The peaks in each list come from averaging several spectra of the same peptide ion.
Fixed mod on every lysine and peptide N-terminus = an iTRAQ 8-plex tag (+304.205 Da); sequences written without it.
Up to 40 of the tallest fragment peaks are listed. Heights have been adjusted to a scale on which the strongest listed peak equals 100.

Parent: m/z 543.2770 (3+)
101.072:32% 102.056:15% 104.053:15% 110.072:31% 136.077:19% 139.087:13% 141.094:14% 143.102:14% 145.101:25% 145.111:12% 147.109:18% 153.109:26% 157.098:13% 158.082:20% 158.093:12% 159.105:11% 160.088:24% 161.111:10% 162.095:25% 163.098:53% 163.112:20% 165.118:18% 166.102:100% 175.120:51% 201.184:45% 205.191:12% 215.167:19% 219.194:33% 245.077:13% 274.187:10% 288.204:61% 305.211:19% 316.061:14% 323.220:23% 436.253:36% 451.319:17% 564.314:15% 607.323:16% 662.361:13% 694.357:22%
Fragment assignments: 288.204 = y2; 175.120 = y1; 436.253 = b1; 101.072 = imm Q; 694.357 = y6; 305.211 = tag ion; 607.323 = y5; 104.053 = imm M; 564.314 = b2; 158.093 = y1-NH3
Interpretation: MQQNQSGFDLR
Probability correct: 0.99
Elemental formula: C61[13C]7H110N21[15N]O22S; Protein: Periplasmic trehalase (treA, P13482); Protein positions: 81-91; Species: Escherichia coli; Stretches of unproven order: Q3-Q5, G7-D9

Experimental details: The sample was obtained from Escherichia coli. Fragmentation = HCD.